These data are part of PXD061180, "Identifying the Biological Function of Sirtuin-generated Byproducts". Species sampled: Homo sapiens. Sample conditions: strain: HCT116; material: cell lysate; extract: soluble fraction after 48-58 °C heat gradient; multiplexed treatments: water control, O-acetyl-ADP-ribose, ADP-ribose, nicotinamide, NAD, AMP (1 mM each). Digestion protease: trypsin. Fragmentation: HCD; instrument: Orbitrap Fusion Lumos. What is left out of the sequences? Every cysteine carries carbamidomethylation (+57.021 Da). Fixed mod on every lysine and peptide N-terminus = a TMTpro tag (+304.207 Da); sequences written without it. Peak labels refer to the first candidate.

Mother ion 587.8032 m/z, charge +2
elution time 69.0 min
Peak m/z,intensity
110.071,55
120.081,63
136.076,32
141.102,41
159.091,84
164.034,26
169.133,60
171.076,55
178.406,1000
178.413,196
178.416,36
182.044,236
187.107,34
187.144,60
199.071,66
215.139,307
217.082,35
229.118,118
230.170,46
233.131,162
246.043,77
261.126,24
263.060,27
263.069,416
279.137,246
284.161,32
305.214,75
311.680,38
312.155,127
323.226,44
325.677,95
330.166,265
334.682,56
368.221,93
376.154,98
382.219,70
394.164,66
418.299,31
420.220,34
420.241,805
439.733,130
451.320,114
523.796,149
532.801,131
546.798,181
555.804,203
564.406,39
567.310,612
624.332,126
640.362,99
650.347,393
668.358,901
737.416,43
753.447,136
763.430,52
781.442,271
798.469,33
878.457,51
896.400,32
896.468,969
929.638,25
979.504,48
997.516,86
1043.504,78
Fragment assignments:
279.137  y2
394.164  y3
420.241  b1
567.310  b2
668.358  b3
781.442  b4
896.468  b5
1043.504  b6
215.139  y2-CH4SO
261.126  y2-H2O
330.166  y3-CH4SO
376.154  y3-H2O
650.347  b3-H2O
763.430  b4-H2O
878.457  b5-H2O
979.504  b6-CH4SO
640.362  a3
753.447  a4
555.804  parent-CH4SO^2
229.118  LD internal
263.069  DM[+15.9949] internal
120.081  Imm-F
305.214  cleaved tag
Sequence: N[+0.9840]FTLDM[+15.9949]I
Certainty: firm, 99%
Theoretical neutral mass: 1173.5912 Da | Matched intensity: 61% | Order taken from the database: none